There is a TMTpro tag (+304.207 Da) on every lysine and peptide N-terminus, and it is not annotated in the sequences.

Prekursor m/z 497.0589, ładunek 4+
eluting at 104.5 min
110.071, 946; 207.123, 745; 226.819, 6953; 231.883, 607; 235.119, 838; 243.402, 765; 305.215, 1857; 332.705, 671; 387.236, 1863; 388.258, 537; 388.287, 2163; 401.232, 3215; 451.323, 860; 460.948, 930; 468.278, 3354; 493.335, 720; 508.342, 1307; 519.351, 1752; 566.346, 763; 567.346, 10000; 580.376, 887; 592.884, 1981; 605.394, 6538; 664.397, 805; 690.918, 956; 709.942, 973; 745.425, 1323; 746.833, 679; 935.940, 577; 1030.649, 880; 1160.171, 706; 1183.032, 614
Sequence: YVPHFKPGK, 0.99
Mods: only the fixed ones
Formula: C77[13C]21H152N16[15N]6O20
Theoretical neutral mass: 1984.2080 Da
Explained intensity: 66%
Bonds covered: 8 of 8
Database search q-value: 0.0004
Measured neutral mass: 1984.206 Da
Order taken from the database: none
Peak assignments:
110.071, 946 (immonium H); 207.123, 745 (PH-CO internal); 226.819, 6953 (unknown); 231.883, 607 (unknown); 235.119, 838 (PH internal); 243.402, 765 (unknown); 305.215, 1857 (tag ion); 332.705, 671 (unknown); 387.236, 1863 (unknown); 388.258, 537 (unknown); 388.287, 2163 (unknown); 401.232, 3215 (b4^2+); 451.323, 860 (y1); 460.948, 930 (b6^3+); 468.278, 3354 (b1); 493.335, 720 (unknown); 508.342, 1307 (y2); 519.351, 1752 (y4^2+); 566.346, 763 (unknown); 567.346, 10000 (b2); 580.376, 887 (FK internal); 592.884, 1981 (y5^2+); 605.394, 6538 (y3); 664.397, 805 (b3); 690.918, 956 (b6^2+); 709.942, 973 (y7^2+); 745.425, 1323 (unknown); 746.833, 679 (unknown); 935.940, 577 (unknown); 1030.649, 880 (unknown); 1160.171, 706 (unknown); 1183.032, 614 (unknown)

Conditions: The protease here was trypsin. The instrument was Orbitrap Fusion Lumos.